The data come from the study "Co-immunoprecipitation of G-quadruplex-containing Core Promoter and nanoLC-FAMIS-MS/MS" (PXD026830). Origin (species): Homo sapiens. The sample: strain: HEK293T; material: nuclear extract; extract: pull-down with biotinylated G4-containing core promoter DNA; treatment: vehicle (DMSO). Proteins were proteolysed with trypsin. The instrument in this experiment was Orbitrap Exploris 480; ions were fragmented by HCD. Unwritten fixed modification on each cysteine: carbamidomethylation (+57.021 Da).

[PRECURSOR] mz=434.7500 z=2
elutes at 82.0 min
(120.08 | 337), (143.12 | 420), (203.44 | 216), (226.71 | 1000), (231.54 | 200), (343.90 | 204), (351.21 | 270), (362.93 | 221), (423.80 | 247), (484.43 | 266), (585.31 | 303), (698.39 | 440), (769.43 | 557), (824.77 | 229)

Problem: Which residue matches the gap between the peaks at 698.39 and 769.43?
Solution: The spacing of 71.04 matches alanine (A), whose residue mass is 71.04.

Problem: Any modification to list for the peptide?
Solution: No modification to report.

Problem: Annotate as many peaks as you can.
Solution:
  351.21 y3 +GFK
  585.31 y5 +SF
  698.39 y6 +L
  769.43 y7 +A
  143.12 a2
  120.08 F immonium

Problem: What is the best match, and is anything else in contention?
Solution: VALSFGFK (confidence 99%)

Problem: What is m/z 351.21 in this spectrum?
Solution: Identity of m/z 351.21: y3 - the last 3 residues (GFK), charge 1+.

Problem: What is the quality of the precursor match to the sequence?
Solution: Calculated m/z: 434.7500; error: 0.0 ppm.

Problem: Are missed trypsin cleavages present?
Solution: No site was missed.